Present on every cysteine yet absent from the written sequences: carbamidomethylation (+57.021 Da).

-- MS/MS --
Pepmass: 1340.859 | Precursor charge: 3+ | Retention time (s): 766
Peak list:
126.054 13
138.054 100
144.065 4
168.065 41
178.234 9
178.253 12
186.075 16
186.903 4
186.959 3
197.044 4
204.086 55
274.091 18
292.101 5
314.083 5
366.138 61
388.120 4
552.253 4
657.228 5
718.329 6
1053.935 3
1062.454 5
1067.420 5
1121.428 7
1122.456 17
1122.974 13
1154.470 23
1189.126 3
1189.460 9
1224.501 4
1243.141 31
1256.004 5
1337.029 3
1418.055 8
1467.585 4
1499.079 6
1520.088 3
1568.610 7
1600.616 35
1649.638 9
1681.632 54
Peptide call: unidentified
Measured neutral mass: 4019.555 Da

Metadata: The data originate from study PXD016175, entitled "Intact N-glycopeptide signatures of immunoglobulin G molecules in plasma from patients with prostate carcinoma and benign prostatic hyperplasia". The sample was prepared from Homo sapiens. Sample conditions: material: blood plasma, purified IgG; clinical group: benign prostatic hyperplasia; extract: HILIC N-glycopeptide enrichment. Protein cleavage by trypsin. How were the spectra acquired? On Orbitrap Fusion Lumos, using HCD.